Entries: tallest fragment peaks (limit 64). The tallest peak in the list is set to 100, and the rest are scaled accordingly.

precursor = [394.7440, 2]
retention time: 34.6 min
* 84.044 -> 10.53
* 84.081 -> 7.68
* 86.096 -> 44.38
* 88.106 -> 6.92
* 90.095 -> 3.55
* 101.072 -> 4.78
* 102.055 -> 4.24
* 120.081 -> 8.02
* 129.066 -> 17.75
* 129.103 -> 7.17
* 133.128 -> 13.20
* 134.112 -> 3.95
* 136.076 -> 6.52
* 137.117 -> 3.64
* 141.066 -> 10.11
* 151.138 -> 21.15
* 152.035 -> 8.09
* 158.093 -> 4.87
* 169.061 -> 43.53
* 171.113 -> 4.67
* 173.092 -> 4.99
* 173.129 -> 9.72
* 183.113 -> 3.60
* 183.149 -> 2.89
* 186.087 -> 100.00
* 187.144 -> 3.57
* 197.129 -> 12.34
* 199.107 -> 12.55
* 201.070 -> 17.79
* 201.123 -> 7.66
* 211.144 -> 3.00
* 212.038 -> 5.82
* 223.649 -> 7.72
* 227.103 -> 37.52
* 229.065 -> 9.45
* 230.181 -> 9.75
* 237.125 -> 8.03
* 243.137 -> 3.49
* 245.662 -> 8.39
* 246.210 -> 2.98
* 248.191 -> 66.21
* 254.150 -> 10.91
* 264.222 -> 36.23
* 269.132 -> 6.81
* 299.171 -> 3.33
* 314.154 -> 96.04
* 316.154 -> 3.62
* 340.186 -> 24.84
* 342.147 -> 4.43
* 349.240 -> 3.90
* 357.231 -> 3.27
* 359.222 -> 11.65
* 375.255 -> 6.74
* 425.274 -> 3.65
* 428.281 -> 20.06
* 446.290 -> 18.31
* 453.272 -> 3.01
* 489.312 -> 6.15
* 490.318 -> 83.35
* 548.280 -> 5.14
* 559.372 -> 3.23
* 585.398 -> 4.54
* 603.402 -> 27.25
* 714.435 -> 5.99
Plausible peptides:
1. GQIPEIK[+4.0251] 0.95
Chemical formula: C35H57[2H]4N9O11
Calculated monoisotopic mass: 787.4742 Da
Matched intensity: 53%
Backbone bonds with an ion: 4 of 6
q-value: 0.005
Species: Homo sapiens
Neutral mass: 787.473 Da
Peak assignments: 151.138 [y(1) +K[+4.0251]] | 264.222 [y(2) +I] | 490.318 [y(4) +PE] | 245.662 [y(4)²⁺] | 603.402 [y(5) +I] | 186.087 [b(2) +GQ] | 299.171 [b(3) +I] | 133.128 [y(1)-H2O] | 134.112 [y(1)-NH3] | 246.210 [y(2)-H2O] | 375.255 [y(3)-H2O] | 714.435 [y(6)-NH3] | 357.231 [y(6)-H2O²⁺] | 169.061 [b(2)-NH3] | 158.093 [a(2)] | 183.149 [int. IP-CO] | 199.107 [int. PE-CO] | 211.144 [int. IP] | 227.103 [int. PE] | 340.186 [int. IPE] | 453.272 [int. IPEI] | 84.044 [imm E-H2O] | 86.096 [imm L/I] | 101.072 [imm Q] | 102.055 [imm E]

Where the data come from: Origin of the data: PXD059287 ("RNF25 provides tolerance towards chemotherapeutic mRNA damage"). The biological material was derived from Homo sapiens. Conditions of this sample: strain: HAP1; material: cells; dose: 5 µM; time: 4 hours; extract: diGly (ubiquitin remnant) peptide enrichment. The protease here was trypsin. Precursors were fragmented using HCD; instrument: Q Exactive Plus.